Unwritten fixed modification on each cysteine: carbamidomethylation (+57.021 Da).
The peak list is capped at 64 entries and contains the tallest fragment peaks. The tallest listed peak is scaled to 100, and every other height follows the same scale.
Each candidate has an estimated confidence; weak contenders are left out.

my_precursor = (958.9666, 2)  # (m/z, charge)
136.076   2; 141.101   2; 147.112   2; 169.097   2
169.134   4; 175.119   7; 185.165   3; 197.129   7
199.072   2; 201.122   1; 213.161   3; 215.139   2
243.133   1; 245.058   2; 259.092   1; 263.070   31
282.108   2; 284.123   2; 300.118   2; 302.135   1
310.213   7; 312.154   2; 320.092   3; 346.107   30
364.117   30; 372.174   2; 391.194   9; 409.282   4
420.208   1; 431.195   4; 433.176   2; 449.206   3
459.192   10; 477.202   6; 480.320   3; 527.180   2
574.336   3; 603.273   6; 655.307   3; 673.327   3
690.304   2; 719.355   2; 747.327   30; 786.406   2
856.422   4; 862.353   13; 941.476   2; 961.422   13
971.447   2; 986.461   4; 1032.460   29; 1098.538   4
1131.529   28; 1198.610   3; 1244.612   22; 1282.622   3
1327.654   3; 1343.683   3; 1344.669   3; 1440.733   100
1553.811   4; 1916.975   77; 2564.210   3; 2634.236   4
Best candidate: M(+15.99)DTLPVIVAVDGSPDSER
Conf.: 0.99
Next best: none
Modifications: oxidation on M1 | Calculated monoisotopic mass: 1915.9197 Da | Cleavages seen: 14 of 17 | Protein: Universal stress protein (SRIMR7_28480, A0ABY3Z7H1) | Location: 1-18 | Protein's organism: Streptomyces rimosus
What each peak is: y14 1440.733; b2 263.070; y7 747.327; b3-H2O 346.107; b3 364.117; y10 1032.460; y11 1131.529; y12 1244.612; y8 862.353; y9 961.422; b4-H2O 459.192; y3 391.194; y1 175.119; internal PV 197.129; internal LPV 310.213; b4 477.202; y5 603.273; y15 1553.811; internal PVIV 409.282; internal PV-CO 169.134; internal PVIVA 480.320; a4 449.206; internal VI 213.161; y13 1343.683; b6-H2O 655.307; internal VI-CO 185.165; b6 673.327; b3-CH4SO 300.118; b2-CH4SO 199.072; internal TL 215.139; b2-H2O 245.058; y6 690.304; b7 786.406

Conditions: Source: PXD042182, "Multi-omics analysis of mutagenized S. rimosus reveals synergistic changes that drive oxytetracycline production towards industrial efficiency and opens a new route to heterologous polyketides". Sample: Streptomyces rimosus subsp. rimosus. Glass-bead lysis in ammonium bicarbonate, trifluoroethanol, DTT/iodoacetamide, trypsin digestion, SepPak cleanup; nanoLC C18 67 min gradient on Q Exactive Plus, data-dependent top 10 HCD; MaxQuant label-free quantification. Recorded for this sample: material: cells. The peptides come from proteins digested with trypsin. Peaks come from MaxQuant's processed lists, in which most multiply charged fragments are given as 1+.